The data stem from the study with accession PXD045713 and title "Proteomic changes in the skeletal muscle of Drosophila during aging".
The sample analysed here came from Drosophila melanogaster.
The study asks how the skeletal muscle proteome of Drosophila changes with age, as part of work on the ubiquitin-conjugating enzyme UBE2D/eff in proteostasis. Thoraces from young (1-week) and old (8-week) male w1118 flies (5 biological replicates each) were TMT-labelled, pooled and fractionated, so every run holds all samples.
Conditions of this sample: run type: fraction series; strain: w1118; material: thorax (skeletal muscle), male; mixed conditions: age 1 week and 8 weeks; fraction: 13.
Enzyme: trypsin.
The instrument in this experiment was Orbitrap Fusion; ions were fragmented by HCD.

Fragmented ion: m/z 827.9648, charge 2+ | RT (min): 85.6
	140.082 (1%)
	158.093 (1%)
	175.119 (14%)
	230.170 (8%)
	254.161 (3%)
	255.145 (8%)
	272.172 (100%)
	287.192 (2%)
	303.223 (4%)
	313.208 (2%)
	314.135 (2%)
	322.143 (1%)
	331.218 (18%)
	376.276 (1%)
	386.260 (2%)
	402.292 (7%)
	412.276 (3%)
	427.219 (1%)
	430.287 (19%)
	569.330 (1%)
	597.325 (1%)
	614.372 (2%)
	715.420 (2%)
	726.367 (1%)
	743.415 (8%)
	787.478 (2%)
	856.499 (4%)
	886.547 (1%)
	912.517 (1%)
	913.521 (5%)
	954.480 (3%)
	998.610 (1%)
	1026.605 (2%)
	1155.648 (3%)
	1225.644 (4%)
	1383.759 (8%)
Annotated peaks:
175.119	y(1) +R
272.172	y(2) +P
912.517	y(8)
1225.644	y(11) +PSE
331.218	b(1) +(+229.16)-T
430.287	b(2) +V
614.372	b(4) +PS
743.415	b(5) +E
856.499	b(6) +L
913.521	b(7) +G
1026.605	b(8) +L
1155.648	b(9) +E
1383.759	b(11) +LD
158.093	y(1)-NH3
254.161	y(2)-H2O
255.145	y(2)-NH3
412.276	b(2)-H2O
303.223	a(1)
402.292	a(2)
715.420	a(5)
998.610	a(8)
314.135	internal-PSE
427.219	internal-PSEL
597.325	internal-PSELGL
230.170	whole tag
Rank 1: (+229.16)-TVPSELGLELDPR (99%)
Modified residues: a TMT 6/10/11-plex tag on the N-terminus
Formula: C70[13C]4H124N17[15N]O24
Calculated mass: 1653.9140 Da
Error: +0.6 ppm
Matched intensity: 93%
Cleavages seen: 10 of 12
Measured neutral mass: 1653.915 Da
Order not shown by the fragments: P3-S4, L10-D11